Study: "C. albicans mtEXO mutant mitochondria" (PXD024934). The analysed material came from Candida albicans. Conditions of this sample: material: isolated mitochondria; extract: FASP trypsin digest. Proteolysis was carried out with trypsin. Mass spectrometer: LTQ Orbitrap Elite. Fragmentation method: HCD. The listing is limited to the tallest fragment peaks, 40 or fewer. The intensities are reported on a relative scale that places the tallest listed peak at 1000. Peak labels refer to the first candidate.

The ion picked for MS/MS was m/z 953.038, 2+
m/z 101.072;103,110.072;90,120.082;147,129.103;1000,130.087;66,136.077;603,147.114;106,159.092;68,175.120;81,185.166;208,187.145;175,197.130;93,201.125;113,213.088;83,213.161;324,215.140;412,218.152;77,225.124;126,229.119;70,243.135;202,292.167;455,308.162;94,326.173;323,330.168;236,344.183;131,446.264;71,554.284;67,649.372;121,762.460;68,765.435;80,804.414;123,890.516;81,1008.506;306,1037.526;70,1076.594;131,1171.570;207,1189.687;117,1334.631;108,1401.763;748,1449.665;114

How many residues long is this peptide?
Peptide length = 15 residues.

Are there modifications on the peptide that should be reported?
Negative.

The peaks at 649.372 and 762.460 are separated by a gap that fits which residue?
Gap of 113.088 observed, consistent with residue mass 113.084 for leucine or isoleucine (L/I).

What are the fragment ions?
101.072 [immonium Q], 136.077 [immonium Y], 159.092 [immonium W], 175.120 [y1], 185.166 [a2], 213.161 [b2], 326.173 [int. PDI], 649.372 [y5], 762.460 [y6], 765.435 [y12++], 890.516 [y7], 1076.594 [y8], 1189.687 [y9], 1401.763 [y11]

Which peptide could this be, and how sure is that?
VLYKPDIWQLPTIYR
Certainty: 0.99
Probably co-isolated: ELTLDYYGFTEQDLAK, 2+, precursor 953.46. Ions: 147.114 [y1], 218.152 [y2], 243.135 [b2], 344.183 [b3], 446.264 [y4], 804.414 [y7], 1008.506 [y9], 1171.570 [y10], 1334.631 [y11], 1449.665 [y12]